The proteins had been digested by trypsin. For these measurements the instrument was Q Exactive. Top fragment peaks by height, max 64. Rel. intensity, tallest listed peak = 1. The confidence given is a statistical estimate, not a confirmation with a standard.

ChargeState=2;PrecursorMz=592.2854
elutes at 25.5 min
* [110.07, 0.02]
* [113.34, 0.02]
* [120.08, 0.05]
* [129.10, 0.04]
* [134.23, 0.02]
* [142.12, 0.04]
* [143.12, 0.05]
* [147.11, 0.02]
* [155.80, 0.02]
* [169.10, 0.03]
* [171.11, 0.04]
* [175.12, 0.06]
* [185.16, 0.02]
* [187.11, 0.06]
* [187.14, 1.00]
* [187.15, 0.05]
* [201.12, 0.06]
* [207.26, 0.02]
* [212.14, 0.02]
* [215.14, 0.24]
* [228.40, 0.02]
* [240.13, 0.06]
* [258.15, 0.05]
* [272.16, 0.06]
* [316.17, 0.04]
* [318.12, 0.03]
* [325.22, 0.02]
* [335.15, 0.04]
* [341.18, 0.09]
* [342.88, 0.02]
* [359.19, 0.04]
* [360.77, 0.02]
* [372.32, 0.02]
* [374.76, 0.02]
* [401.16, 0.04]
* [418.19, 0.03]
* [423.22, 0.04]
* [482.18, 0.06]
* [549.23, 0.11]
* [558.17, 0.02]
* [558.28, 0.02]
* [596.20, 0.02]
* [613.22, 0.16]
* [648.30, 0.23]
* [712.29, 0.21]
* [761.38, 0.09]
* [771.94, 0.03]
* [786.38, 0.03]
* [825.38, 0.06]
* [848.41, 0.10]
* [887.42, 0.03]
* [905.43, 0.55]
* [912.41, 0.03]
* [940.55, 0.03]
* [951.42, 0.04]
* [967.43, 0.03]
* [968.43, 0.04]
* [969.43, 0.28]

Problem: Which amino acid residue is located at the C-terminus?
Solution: The residue is arginine (R).

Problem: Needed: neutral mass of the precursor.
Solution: Mass (neutral) 1182.556 Da, computed as (m/z − 1.00728) × 2.

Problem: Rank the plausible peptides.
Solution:
1. TLGSIVMM[+15.9949]C[+57.0215]R: 95%

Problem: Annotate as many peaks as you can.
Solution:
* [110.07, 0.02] n/a
* [113.34, 0.02] n/a
* [120.08, 0.05] n/a
* [129.10, 0.04] n/a
* [134.23, 0.02] n/a
* [142.12, 0.04] n/a
* [143.12, 0.05] internal LG-28
* [147.11, 0.02] n/a
* [155.80, 0.02] n/a
* [169.10, 0.03] n/a
* [171.11, 0.04] internal LG
* [175.12, 0.06] y1
* [185.16, 0.02] n/a
* [187.11, 0.06] n/a
* [187.14, 1.00] a2
* [187.15, 0.05] n/a
* [201.12, 0.06] internal SI
* [207.26, 0.02] n/a
* [212.14, 0.02] n/a
* [215.14, 0.24] b2
* [228.40, 0.02] n/a
* [240.13, 0.06] internal LGS-18
* [258.15, 0.05] internal LGS
* [272.16, 0.06] b3
* [316.17, 0.04] n/a
* [318.12, 0.03] y2-17
* [325.22, 0.02] n/a
* [335.15, 0.04] y2
* [341.18, 0.09] b4-18
* [342.88, 0.02] n/a
* [359.19, 0.04] b4
* [360.77, 0.02] n/a
* [372.32, 0.02] n/a
* [374.76, 0.02] n/a
* [401.16, 0.04] n/a
* [418.19, 0.03] y3-64
* [423.22, 0.04] n/a
* [482.18, 0.06] y3
* [549.23, 0.11] y4-64
* [558.17, 0.02] n/a
* [558.28, 0.02] n/a
* [596.20, 0.02] y4-17
* [613.22, 0.16] y4
* [648.30, 0.23] y5-64
* [712.29, 0.21] y5
* [761.38, 0.09] y6-64
* [771.94, 0.03] n/a
* [786.38, 0.03] n/a
* [825.38, 0.06] y6
* [848.41, 0.10] y7-64
* [887.42, 0.03] n/a
* [905.43, 0.55] y8-64
* [912.41, 0.03] y7
* [940.55, 0.03] n/a
* [951.42, 0.04] y8-18
* [967.43, 0.03] n/a
* [968.43, 0.04] n/a
* [969.43, 0.28] y8

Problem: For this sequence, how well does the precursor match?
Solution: Calc. m/z 592.2852, error +0.3 ppm.

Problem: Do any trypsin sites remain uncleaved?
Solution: None were missed.